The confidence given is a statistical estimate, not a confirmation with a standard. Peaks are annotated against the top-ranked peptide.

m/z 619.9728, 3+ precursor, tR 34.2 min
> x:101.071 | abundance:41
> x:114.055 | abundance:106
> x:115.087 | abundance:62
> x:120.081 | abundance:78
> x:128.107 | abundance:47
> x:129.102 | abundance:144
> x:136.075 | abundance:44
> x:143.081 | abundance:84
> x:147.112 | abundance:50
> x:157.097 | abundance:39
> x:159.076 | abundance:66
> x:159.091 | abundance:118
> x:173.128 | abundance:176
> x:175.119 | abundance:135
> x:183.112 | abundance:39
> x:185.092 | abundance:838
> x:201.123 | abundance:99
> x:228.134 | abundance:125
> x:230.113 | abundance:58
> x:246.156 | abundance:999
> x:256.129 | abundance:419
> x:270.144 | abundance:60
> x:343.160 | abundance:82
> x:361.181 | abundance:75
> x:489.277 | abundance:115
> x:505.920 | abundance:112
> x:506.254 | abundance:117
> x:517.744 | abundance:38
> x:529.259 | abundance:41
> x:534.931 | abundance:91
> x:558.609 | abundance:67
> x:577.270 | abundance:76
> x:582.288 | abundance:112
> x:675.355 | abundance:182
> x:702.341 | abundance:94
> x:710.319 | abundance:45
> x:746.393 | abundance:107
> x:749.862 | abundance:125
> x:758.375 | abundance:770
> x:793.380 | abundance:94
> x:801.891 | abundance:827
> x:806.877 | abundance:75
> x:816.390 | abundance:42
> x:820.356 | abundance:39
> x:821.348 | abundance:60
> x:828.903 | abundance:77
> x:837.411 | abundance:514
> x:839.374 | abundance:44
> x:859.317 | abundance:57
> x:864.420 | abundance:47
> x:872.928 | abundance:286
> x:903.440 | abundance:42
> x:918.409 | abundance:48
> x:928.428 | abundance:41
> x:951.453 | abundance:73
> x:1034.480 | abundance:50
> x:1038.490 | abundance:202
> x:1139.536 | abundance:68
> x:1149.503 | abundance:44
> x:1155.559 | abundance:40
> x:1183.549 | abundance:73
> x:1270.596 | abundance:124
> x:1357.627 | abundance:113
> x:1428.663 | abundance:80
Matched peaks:
101.071,imm. Q
114.055,b1
115.087,internal AA-CO
143.081,internal AA
157.097,a2
159.076,internal AS
159.091,imm. W
175.119,y1
185.092,b2
228.134,a3
230.113,internal AAS
246.156,y2
256.129,b3
343.160,b4
361.181,y3
489.277,y4
517.744,y8 2+
534.931,y13 3+
558.609,y14 3+
582.288,y15 3+
675.355,y5
746.393,y6
749.862,y12-NH3 2+
758.375,y12 2+
793.380,y13-NH3 2+
801.891,y13 2+
806.877,b14 2+
828.903,y14-NH3 2+
837.411,y14 2+
864.420,y15-NH3 2+
872.928,y15 2+
1034.480,y8
1149.503,y9
1155.559,a11
1183.549,b11
Shortlist:
1) [+42.0106]-AAASPLRDC[+57.0215]QAWKDAR - 0.99
Modified residues: acetylation on the N-terminus and carbamidomethylation on C9; Formula: C78H124N26O25S; Calculated monoisotopic mass: 1856.8952 Da; Explained intensity: 76%; Source protein: Tetratricopeptide repeat protein 38 (TTC38, Q5R3I4); Location: 2-17; Residues whose order the peaks leave open: P5-R7, C9-Q10

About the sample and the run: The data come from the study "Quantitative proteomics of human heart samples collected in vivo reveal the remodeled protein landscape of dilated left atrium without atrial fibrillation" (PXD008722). Sample organism: Homo sapiens. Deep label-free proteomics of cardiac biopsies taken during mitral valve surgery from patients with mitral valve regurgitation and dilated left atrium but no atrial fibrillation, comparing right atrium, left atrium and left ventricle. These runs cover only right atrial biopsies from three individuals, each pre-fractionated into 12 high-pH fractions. Enzyme used for proteolysis: trypsin. Acquired on Q Exactive with HCD.